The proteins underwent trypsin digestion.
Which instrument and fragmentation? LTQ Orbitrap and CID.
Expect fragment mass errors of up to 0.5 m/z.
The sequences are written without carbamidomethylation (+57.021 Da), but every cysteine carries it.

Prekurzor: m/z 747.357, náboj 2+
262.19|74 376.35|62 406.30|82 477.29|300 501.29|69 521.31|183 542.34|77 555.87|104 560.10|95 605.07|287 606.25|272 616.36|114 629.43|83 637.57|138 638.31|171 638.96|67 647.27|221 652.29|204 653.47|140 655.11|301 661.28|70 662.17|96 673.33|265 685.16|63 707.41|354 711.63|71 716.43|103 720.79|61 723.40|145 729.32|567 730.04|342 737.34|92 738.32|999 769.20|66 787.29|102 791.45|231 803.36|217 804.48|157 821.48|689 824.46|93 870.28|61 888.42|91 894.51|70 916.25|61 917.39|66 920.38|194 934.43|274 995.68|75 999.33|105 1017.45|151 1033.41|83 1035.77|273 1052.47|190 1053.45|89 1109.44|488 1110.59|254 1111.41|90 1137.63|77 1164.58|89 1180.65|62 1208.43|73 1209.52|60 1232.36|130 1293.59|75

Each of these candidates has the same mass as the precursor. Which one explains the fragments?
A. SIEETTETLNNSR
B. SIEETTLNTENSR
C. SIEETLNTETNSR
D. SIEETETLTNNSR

Option C, SIEETLNTETNSR.

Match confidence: high, 99%
Peak identities:
  262.19 y2
  376.35 y3
  477.29 y4
  542.34 b5-H2O
  647.27 y11^2+
  673.33 b6
  707.41 y6
  738.32 parent-H2O^2+
  787.29 b7
  803.36 y7-H2O
  821.48 y7
  888.42 b8
  917.39 y8-NH3
  934.43 y8
  1017.45 b9
  1164.58 y10
  1293.59 y11